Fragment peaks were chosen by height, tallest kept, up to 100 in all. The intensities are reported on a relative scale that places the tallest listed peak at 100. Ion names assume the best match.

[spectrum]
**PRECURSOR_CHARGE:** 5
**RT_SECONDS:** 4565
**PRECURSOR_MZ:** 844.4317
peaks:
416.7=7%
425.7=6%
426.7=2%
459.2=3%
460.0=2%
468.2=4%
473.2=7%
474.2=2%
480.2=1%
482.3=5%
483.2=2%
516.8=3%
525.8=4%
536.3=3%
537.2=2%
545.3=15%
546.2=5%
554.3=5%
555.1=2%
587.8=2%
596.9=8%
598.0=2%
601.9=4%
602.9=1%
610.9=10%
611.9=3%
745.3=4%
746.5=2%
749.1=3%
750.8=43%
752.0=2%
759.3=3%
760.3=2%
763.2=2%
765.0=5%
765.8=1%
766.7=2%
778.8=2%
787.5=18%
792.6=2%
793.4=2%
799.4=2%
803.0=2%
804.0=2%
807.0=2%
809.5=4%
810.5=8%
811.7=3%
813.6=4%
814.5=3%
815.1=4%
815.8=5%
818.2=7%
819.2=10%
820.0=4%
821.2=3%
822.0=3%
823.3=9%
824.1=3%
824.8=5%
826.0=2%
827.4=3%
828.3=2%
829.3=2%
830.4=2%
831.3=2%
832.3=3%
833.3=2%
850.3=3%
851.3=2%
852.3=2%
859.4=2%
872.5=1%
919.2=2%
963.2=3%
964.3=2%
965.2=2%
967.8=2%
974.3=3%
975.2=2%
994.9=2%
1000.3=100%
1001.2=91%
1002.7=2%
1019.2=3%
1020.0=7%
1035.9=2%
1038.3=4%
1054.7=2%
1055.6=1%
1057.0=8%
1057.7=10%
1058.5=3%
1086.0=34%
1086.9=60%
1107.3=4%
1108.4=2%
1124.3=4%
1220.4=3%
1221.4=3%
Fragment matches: 545.3: y5, 1000.3: y27³⁺, 1057.0: y29³⁺, 1086.0: y30³⁺, 850.3: b6, 610.9: b10²⁺, 546.2: y5+i, 851.3: b6+i
Proposed peptides: {"[+57.0215]-C[+57.0215]RC[+57.0215]TNTISGIPFNSISLVNVYRPGVHC[+57.0215]ADVEVIATLK": "very low"}

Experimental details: The digestion used trypsin. Peptide fragmentation: CID. Fragment masses are of low resolution, good to about 0.5 m/z.